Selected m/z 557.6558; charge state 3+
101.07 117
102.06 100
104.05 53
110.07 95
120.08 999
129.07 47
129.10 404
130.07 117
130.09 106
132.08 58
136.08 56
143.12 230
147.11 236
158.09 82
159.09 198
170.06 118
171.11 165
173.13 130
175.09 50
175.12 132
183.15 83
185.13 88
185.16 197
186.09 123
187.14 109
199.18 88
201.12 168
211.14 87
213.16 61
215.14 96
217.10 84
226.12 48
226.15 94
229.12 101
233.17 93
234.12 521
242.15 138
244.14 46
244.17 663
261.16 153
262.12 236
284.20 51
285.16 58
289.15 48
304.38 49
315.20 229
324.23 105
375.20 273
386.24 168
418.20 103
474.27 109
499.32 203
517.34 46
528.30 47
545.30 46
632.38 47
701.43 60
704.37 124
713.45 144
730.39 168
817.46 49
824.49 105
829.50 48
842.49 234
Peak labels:
- 147.11: y1
- 244.17: y2
- 315.20: y3
- 386.24: y4
- 499.32: y5
- 713.45: y7
- 842.49: y8
- 262.12: b2
- 375.20: b3
- 474.27: b4
- 545.30: b5
- 730.39: b7
- 129.10: y1-H2O
- 130.09: y1-NH3
- 226.15: y2-H2O
- 824.49: y8-H2O
- 234.12: a2
- 143.12: internal VA-CO
- 158.09: internal AN-CO
- 171.11: internal VA
- 185.13: internal LA
- 185.16: internal IV-CO
- 186.09: internal AN
- 187.14: internal TI-CO
- 201.12: internal VE-CO
- 213.16: internal IV
- 215.14: internal TI
- 229.12: internal VE
- 233.17: internal FI-CO
- 261.16: internal FI
- 284.20: internal IVA
- 285.16: internal VAN
- 102.06: imm(E)
- 120.08: imm(F)
Peptide: NFIVANAVETILAAPK (confident)
Molecular formula: C77H127N19O22
Theoretical neutral mass: 1669.9403 Da
Bond coverage: 12 of 15
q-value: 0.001
Neutral mass: 1669.946 Da

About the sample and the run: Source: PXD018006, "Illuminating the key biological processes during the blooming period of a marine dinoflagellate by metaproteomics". organism=Prorocentrum donghaiense. Recorded for this sample: material: cells (field phytoplankton); setting: coastal sea, dinoflagellate bloom area; extract: tryptic peptides, high-pH reversed-phase fraction. The peptides come from proteins digested with trypsin. Data were collected with HCD fragmentation on Q Exactive HF.